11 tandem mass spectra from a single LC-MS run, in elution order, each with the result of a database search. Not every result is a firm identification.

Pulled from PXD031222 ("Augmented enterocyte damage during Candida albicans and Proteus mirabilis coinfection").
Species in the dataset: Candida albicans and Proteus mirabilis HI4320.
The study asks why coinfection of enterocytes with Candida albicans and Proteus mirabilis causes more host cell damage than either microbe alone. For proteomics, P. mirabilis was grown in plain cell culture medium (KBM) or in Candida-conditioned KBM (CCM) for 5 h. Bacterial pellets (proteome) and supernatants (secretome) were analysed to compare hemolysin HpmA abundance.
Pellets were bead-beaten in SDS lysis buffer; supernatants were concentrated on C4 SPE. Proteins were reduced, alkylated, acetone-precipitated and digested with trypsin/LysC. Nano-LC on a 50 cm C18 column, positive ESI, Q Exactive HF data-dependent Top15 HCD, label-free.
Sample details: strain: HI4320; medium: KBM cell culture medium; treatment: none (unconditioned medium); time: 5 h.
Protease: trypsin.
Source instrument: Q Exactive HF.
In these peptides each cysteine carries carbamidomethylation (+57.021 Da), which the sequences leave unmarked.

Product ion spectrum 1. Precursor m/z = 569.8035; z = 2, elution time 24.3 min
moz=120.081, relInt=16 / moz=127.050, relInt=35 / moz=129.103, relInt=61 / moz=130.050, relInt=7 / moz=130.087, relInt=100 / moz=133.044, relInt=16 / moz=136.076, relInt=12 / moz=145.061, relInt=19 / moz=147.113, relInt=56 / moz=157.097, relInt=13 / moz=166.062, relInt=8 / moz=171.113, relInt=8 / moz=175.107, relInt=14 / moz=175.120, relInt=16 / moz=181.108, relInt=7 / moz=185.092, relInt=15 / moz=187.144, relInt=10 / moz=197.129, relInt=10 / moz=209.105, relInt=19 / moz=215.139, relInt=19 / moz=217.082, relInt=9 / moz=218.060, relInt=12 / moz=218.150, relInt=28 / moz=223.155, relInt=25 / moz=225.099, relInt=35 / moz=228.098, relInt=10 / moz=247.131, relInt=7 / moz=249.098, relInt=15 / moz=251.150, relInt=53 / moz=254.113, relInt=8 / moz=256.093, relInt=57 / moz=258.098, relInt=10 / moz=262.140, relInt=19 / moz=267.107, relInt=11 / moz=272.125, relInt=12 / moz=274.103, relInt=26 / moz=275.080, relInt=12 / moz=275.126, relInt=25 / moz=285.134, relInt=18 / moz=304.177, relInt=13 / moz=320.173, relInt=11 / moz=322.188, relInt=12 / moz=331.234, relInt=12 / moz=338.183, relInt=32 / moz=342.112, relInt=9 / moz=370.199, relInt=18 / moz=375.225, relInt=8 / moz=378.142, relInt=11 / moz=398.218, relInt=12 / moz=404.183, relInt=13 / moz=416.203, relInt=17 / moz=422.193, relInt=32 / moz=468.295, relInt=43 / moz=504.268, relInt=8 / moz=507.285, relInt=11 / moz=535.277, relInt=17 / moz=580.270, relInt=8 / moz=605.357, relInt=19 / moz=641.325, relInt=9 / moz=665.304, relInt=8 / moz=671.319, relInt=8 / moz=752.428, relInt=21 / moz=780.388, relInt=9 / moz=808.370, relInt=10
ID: GSEIFHHLAK (prob. 99%)
Precursor neutral mass: 1137.592 Da; Order not fixed by the main ion series: G1-S2
Identified fragments: 120.081 is imm. F, 127.050 is b2-H2O, 129.103 is y1-H2O, 130.087 is y1-NH3, 145.061 is b2, 147.113 is y1, 218.150 is y2, 256.093 is b3-H2O, 274.103 is b3, 322.188 is int(HLA), 331.234 is y3, 398.218 is int(IFH), 422.193 is int(FHH), 468.295 is y4, 535.277 is int(IFHH), 605.357 is y5, 671.319 is b6, 752.428 is y6, 808.370 is b7

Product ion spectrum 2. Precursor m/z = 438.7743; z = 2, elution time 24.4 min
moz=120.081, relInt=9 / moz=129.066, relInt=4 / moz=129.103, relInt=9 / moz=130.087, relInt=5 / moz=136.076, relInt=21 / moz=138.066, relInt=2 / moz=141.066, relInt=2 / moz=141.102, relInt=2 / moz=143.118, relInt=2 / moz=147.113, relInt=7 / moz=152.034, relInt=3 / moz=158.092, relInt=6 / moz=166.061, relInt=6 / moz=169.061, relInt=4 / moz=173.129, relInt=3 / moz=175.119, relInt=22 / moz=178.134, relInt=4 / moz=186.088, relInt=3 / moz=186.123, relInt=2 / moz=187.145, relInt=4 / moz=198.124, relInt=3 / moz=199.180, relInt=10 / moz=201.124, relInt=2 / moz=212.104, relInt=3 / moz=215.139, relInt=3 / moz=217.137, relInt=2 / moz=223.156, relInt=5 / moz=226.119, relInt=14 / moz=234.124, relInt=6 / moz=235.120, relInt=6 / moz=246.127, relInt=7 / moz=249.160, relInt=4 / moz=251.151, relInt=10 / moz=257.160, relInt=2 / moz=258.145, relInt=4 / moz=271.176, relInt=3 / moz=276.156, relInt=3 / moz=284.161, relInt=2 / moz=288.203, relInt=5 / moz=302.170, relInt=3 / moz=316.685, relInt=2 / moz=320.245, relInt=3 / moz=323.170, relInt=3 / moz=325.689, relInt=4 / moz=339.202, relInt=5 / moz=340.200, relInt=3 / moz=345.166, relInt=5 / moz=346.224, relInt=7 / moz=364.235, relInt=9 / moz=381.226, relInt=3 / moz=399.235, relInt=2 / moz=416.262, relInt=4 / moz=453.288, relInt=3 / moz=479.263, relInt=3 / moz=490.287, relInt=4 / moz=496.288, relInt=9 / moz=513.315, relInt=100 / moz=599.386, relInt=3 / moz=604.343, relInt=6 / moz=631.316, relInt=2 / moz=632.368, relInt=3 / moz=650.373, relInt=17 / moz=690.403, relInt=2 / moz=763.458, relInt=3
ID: ILHPQLR (prob. 99%)
Precursor neutral mass: 875.534 Da; Order not fixed by the main ion series: none
Identified fragments: 158.092 is y1-NH3, 175.119 is y1, 198.124 is int(PQ-CO), 199.180 is a2, 223.156 is int(LH-CO), 226.119 is int(PQ), 235.120 is int(HP), 251.151 is int(LH), 257.160 is y4++, 271.176 is y2-NH3, 288.203 is y2, 325.689 is y5++, 339.202 is int(PQL), 346.224 is b3-H2O, 364.235 is b3, 399.235 is y3-NH3, 416.262 is y3, 496.288 is y4-NH3, 513.315 is y4, 650.373 is y5, 763.458 is y6

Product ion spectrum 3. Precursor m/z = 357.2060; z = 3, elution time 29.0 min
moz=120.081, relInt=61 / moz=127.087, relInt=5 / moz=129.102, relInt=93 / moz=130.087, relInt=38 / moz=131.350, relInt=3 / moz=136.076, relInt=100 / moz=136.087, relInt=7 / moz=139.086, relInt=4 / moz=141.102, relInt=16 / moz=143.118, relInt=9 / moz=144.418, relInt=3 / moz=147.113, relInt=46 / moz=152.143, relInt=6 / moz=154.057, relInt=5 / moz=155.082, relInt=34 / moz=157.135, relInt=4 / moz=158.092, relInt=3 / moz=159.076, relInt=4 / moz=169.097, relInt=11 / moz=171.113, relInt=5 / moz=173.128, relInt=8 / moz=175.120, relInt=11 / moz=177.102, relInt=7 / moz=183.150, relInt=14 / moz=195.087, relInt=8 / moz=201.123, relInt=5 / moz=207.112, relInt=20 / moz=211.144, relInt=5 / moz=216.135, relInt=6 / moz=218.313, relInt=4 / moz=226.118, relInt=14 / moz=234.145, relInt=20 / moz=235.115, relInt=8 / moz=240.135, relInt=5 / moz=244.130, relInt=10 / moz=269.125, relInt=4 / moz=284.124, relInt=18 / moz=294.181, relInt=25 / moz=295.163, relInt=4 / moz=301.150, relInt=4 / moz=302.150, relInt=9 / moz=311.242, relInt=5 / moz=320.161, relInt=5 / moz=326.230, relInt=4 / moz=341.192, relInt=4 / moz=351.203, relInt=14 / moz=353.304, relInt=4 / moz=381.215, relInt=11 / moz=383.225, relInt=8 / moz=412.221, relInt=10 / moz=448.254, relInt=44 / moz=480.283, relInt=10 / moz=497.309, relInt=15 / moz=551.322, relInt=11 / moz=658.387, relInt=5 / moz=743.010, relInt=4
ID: PADKPLPGFK (prob. 99%)
Precursor neutral mass: 1068.596 Da; Order not fixed by the main ion series: P1-A2, P5-L6
Identified fragments: 120.081 is imm. F, 129.102 is y1-H2O, 130.087 is y1-NH3, 141.102 is a2, 147.113 is y1, 169.097 is b2, 284.124 is b3, 294.181 is y2, 302.150 is int(PGF), 351.203 is y3, 412.221 is b4, 448.254 is y4, 658.387 is y6

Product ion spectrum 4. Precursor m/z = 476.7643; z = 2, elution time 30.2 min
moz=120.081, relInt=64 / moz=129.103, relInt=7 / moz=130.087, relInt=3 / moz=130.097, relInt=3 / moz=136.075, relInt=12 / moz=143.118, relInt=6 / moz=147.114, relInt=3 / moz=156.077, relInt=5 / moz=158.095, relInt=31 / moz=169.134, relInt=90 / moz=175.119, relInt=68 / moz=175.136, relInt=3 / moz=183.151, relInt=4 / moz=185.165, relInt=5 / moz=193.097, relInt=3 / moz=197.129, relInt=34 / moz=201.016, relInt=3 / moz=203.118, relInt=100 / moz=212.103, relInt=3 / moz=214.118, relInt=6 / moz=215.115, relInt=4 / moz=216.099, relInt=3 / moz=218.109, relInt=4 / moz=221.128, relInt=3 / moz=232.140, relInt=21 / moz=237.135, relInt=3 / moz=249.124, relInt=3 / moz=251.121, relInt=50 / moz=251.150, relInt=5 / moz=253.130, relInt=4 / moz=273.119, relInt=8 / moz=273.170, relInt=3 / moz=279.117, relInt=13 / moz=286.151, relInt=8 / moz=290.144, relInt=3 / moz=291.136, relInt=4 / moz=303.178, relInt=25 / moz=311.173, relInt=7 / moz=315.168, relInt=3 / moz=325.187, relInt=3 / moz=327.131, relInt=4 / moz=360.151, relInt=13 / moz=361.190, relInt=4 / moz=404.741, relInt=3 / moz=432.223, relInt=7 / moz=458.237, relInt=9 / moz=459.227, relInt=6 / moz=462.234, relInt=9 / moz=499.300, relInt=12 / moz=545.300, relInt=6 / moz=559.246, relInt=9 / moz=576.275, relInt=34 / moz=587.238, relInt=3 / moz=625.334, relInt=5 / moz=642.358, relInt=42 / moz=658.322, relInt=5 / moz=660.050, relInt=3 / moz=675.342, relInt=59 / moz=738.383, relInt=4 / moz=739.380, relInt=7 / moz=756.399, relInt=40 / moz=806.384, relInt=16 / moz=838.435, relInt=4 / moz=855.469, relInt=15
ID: PVNPLEQR (prob. 99%)
Precursor neutral mass: 951.514 Da; Order not fixed by the main ion series: none
Identified fragments: 158.095 is y1-NH3, 169.134 is a2, 175.119 is y1, 197.129 is b2, 212.103 is int(NP), 214.118 is int(VN), 286.151 is y2-NH3, 303.178 is y2, 311.173 is b3, 325.187 is int(NPL), 432.223 is y3, 545.300 is y4, 625.334 is y5-NH3, 642.358 is y5, 738.383 is y6-H2O, 739.380 is y6-NH3, 756.399 is y6, 838.435 is y7-NH3, 855.469 is y7

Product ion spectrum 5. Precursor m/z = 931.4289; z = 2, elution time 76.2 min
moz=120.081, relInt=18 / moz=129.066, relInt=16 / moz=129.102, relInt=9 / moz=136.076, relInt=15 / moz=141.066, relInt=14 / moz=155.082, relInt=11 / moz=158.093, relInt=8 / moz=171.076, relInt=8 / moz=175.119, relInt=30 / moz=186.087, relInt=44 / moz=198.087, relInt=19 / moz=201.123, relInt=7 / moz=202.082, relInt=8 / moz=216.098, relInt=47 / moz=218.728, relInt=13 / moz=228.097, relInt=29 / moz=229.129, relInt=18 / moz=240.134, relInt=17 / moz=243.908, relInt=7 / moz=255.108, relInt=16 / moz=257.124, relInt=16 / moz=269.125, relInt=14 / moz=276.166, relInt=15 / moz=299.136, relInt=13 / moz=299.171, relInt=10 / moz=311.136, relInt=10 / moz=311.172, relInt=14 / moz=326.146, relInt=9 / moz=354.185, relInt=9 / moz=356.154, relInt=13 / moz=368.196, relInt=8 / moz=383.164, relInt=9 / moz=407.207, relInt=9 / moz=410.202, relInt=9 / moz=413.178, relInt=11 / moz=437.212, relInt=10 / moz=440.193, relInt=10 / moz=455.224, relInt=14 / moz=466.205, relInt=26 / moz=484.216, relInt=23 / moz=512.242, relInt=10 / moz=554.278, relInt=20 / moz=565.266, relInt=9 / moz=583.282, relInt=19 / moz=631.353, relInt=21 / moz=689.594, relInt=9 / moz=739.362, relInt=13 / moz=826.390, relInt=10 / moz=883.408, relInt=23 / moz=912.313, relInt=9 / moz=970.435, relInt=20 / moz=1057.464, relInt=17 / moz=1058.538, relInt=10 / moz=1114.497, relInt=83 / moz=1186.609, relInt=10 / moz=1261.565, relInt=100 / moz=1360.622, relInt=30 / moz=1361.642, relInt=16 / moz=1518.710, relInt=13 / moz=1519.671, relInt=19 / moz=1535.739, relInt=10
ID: GAGASGTVFGSSGSANFMTR (prob. 99%)
Precursor neutral mass: 1860.843 Da; Order not fixed by the main ion series: G1-A2, G6-T7, A15-N16
Identified fragments: 120.081 is imm. F, 129.066 is b2, 158.093 is a3, 175.119 is y1, 186.087 is b3, 198.087 is int(GAS-H2O), 201.123 is int(TV), 216.098 is int(GAS), 229.129 is a4, 257.124 is b4, 276.166 is y2, 326.146 is b5-H2O, 383.164 is b6-H2O, 407.207 is y3, 484.216 is b7-H2O, 554.278 is y4, 583.282 is b8-H2O, 739.362 is y6, 826.390 is y7, 883.408 is y8, 970.435 is y9, 1057.464 is y10, 1114.497 is y11, 1261.565 is y12, 1360.622 is y13, 1518.710 is y15

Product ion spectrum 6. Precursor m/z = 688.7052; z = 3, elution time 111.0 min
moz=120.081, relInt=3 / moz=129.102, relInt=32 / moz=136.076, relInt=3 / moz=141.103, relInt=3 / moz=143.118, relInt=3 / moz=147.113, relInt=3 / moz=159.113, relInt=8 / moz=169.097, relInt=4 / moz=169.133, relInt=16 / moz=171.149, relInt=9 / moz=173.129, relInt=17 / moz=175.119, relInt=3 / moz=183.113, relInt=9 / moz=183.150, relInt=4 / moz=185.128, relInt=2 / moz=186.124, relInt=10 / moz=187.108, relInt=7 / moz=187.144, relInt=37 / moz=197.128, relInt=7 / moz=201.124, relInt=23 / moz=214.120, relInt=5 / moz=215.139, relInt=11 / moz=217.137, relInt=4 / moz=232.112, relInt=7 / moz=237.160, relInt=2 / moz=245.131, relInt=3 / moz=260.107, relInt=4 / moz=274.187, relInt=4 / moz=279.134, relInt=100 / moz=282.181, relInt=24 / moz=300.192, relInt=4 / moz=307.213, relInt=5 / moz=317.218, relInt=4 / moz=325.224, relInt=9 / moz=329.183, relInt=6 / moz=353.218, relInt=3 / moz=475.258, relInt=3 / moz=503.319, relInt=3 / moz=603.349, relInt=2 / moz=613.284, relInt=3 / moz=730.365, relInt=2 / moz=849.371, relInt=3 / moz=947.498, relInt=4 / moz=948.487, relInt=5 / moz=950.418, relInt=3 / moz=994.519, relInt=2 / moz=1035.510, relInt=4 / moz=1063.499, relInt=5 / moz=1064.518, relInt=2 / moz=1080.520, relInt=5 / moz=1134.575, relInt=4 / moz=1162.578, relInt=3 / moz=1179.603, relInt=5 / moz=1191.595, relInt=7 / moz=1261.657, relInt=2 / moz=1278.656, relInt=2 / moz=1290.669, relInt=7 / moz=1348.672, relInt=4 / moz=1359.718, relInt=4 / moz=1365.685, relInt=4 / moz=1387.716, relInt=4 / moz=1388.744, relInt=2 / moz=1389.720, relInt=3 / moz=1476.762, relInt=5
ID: ISVVGVYRDEETLKPVPY (prob. 90%)
Precursor neutral mass: 2063.094 Da; Order not fixed by the main ion series: I1-S2, V4-T12, P15-V16, P17-Y18
Identified fragments: 136.076 is imm. Y, 173.129 is a2, 183.113 is b2-H2O, 201.124 is b2, 279.134 is y2, 282.181 is b3-H2O, 300.192 is b3, 325.224 is int(KPV), 475.258 is y4, 603.349 is y5, 1348.672 is b12

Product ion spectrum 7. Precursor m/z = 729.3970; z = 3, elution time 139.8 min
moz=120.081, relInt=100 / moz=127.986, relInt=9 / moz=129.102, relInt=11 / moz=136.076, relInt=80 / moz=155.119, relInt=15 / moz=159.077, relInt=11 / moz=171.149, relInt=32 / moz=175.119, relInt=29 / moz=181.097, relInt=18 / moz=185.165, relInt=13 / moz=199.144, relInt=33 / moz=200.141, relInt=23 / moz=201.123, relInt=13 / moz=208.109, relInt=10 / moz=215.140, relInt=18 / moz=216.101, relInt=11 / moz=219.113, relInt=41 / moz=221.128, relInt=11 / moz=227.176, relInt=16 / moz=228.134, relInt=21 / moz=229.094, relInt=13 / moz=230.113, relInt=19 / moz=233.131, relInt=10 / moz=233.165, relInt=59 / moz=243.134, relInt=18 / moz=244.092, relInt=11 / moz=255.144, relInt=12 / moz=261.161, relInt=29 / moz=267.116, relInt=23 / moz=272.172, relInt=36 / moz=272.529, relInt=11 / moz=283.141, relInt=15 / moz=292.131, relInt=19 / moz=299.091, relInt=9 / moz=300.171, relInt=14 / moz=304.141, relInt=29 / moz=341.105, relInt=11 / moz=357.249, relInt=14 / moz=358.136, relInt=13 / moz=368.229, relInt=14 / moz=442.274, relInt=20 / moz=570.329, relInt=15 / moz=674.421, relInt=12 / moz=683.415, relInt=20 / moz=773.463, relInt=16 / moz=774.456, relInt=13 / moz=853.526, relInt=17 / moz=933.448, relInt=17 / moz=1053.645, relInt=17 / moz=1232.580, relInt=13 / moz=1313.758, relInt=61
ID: IFYQPSHPYSIGLLQAVPR (prob. 99%)
Precursor neutral mass: 2185.169 Da; Order not fixed by the main ion series: I1-F2, Y3-H7, P8-Y9, S10-I11, G12-L13, A16-V17
Identified fragments: 120.081 is imm. F, 136.076 is imm. Y, 175.119 is y1, 201.123 is int(SI), 227.176 is int(LL), 233.165 is a2, 255.144 is y2-NH3, 261.161 is b2, 272.172 is y2, 292.131 is int(YQ), 442.274 is y4, 570.329 is y5, 683.415 is y6, 853.526 is y8, 1053.645 is y10, 1313.758 is y12

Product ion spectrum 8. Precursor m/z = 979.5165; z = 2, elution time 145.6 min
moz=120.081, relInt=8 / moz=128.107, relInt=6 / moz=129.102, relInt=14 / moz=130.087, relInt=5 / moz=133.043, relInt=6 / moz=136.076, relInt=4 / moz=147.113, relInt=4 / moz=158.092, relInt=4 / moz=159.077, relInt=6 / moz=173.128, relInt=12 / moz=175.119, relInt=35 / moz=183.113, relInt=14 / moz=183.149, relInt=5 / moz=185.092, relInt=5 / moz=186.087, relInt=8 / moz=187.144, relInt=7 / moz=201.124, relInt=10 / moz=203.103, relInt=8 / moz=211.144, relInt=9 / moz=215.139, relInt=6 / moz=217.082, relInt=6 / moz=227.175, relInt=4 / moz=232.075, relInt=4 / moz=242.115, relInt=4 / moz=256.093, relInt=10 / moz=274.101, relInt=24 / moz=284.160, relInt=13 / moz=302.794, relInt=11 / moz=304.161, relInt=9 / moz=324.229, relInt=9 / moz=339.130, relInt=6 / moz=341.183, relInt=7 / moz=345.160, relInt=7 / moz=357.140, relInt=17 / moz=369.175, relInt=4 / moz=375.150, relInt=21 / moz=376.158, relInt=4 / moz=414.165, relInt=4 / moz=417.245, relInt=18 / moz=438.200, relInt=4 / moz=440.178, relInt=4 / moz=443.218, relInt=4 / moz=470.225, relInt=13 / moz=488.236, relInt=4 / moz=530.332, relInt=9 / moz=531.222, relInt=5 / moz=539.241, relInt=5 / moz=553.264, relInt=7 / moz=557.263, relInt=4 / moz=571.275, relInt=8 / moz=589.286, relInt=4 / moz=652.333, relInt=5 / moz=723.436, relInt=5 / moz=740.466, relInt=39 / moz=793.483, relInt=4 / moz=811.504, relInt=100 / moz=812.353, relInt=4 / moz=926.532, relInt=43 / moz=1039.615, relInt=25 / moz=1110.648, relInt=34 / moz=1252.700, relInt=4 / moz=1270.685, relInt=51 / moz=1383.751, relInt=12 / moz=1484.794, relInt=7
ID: VTTGDTLCAIDAPIILER (prob. 99%)
Precursor neutral mass: 1957.018 Da; Order not fixed by the main ion series: V1-T2, T3-T6, P13-I14
Identified fragments: 133.043 is imm. C(cam), 158.092 is y1-NH3, 159.077 is int(TG), 173.128 is a2, 175.119 is y1, 183.113 is b2-H2O, 183.149 is int(PI-CO), 185.092 is int(TT-H2O), 187.144 is int(TL-CO), 201.124 is b2, 203.103 is int(TT), 211.144 is int(PI), 215.139 is int(TL), 217.082 is int(DT), 227.175 is int(II), 232.075 is int(CA), 256.093 is int(TGD-H2O), 274.101 is int(TGD), 284.160 is b3-H2O, 304.161 is y2, 324.229 is int(PII), 341.183 is b4-H2O, 345.160 is int(LCA), 375.150 is int(TTGD), 417.245 is y3, 530.332 is y4, 557.263 is b6-H2O, 723.436 is y6-NH3, 740.466 is y6, 793.483 is y7-H2O, 811.504 is y7, 926.532 is y8, 1039.615 is y9, 1110.648 is y10, 1270.685 is y11, 1383.751 is y12

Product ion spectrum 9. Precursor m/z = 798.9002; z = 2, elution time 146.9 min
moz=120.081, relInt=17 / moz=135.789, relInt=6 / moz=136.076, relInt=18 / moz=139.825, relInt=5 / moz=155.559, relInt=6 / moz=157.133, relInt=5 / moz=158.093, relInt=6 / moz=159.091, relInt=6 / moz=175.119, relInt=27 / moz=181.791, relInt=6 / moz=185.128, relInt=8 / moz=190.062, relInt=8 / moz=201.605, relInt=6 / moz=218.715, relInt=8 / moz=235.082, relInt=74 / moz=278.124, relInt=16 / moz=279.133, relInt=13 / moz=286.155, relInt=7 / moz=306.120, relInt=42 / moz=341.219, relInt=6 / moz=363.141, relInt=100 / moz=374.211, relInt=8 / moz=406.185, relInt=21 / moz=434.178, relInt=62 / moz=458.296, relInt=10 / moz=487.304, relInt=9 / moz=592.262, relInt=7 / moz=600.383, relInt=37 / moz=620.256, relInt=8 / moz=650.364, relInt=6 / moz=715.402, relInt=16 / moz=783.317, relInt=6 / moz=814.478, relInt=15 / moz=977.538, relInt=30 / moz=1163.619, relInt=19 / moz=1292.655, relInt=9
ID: HN[-17.0265]AGAWYVDLLAQR (prob. 75%); or other (prob. 25%)
Precursor neutral mass: 1595.786 Da
Identified fragments: 136.076 is imm. Y, 157.133 is int(LA-CO), 158.093 is y1-NH3, 159.091 is imm. W, 175.119 is y1, 185.128 is int(LA), 235.082 is b2, 278.124 is a3, 306.120 is b3, 363.141 is b4, 374.211 is y3, 406.185 is a5, 434.178 is b5, 592.262 is a6, 600.383 is y5, 620.256 is b6, 783.317 is b7, 814.478 is y7, 977.538 is y8, 1163.619 is y9

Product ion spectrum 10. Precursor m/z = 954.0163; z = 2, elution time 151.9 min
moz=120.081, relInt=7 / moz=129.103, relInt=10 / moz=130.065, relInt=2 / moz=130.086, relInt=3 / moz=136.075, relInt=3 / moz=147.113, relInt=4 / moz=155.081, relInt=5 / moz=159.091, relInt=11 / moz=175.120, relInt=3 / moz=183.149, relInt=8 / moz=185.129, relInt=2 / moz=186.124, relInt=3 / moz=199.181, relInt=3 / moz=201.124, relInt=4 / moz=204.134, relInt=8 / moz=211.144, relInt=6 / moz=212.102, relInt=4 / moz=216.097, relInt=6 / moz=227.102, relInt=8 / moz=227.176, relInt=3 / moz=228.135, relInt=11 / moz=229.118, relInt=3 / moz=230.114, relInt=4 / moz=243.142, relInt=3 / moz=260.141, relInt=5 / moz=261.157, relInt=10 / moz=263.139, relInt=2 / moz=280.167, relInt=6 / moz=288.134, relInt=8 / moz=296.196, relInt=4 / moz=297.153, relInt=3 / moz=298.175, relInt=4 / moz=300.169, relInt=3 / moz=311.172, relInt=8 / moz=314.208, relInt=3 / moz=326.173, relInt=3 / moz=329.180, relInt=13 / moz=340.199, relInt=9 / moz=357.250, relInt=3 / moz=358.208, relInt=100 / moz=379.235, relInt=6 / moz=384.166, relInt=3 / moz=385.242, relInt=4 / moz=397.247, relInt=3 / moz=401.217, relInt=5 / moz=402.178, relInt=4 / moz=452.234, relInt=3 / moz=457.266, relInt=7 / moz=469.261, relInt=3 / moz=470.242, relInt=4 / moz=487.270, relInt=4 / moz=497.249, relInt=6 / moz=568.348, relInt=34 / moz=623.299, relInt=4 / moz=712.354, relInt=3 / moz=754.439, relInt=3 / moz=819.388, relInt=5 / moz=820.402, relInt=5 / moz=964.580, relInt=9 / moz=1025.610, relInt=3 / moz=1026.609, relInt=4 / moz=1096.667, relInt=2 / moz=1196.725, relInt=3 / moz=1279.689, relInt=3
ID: LNTWLADEPISVPIPGGK (prob. 99%)
Precursor neutral mass: 1906.018 Da; Order not fixed by the main ion series: L1-N2, W4-L5, A6-E8, P9-I10, S11-V12, P13-I14
Identified fragments: 129.103 is y1-H2O, 130.086 is y1-NH3, 147.113 is y1, 155.081 is int(PG), 159.091 is imm. W, 183.149 is int(PI-CO), 185.129 is int(LA), 186.124 is y2-H2O, 201.124 is int(IS), 204.134 is y2, 211.144 is int(PI), 212.102 is int(PGG), 216.097 is int(NT), 227.102 is int(EP), 228.135 is b2, 260.141 is int(TW-CO), 261.157 is y3, 280.167 is int(PIS-H2O), 288.134 is int(TW), 298.175 is int(PIS), 300.169 is int(WL), 311.172 is b3-H2O, 329.180 is b3, 340.199 is y4-H2O, 358.208 is y4, 384.166 is int(NTW-H2O), 397.247 is int(PISV), 401.217 is int(TWL), 402.178 is int(NTW), 497.249 is b4-H2O, 568.348 is y6, 754.439 is y8, 964.580 is y10, 1279.689 is y13

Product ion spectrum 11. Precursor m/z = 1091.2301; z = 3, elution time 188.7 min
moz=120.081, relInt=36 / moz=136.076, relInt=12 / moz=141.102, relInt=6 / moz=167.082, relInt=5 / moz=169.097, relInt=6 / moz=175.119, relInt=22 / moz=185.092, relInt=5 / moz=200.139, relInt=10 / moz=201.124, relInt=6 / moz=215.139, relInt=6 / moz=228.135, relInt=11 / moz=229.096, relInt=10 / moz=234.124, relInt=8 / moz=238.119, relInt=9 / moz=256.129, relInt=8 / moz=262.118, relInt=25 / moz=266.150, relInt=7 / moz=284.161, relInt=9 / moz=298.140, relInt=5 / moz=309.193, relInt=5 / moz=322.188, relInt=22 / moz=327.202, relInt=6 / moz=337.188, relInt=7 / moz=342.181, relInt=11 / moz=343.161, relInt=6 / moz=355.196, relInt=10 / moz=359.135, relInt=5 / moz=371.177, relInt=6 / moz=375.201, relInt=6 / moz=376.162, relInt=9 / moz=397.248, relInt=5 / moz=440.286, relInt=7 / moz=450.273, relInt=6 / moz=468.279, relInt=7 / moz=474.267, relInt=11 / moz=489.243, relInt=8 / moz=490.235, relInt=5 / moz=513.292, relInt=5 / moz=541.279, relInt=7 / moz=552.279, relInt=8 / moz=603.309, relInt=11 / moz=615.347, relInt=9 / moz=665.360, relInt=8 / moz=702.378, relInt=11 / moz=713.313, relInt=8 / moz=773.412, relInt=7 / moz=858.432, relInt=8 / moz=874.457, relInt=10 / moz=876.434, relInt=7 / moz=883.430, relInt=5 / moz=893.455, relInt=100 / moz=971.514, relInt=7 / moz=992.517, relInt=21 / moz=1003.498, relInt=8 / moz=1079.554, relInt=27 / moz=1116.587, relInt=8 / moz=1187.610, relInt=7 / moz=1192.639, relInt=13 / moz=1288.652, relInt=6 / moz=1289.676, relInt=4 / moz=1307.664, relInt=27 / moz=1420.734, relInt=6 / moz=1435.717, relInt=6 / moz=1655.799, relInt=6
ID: AP[+15.9949]SVLFNELFNNINFNIDLSVPMLTEFR at M+1 (prob. 85%); or other (prob. 15%)
Precursor neutral mass: 3270.668 Da (M+1 peak); Order not fixed by the main ion series: A1-P2, S3-I17, P22-M23, T25-E26
Identified fragments: 120.081 is imm. F, 167.082 is b2-H2O, 175.119 is y1, 185.092 is b2, 200.139 is int(NI-CO), 201.124 is int(LS), 215.139 is int(LT), 228.135 is int(NI), 234.124 is int(FN-CO), 262.118 is int(FN), 266.150 is int(SVP-H2O), 284.161 is int(SVP), 322.188 is y2, 343.161 is int(NID), 375.201 is int(LFN), 376.162 is int(FNN), 474.267 is int(VLFN), 489.243 is int(LFNN), 552.279 is y4, 665.360 is y5, 876.434 is y7-NH3, 893.455 is y7, 992.517 is y8, 1003.498 is y17-NH3++, 1079.554 is y9, 1192.639 is y10, 1307.664 is y11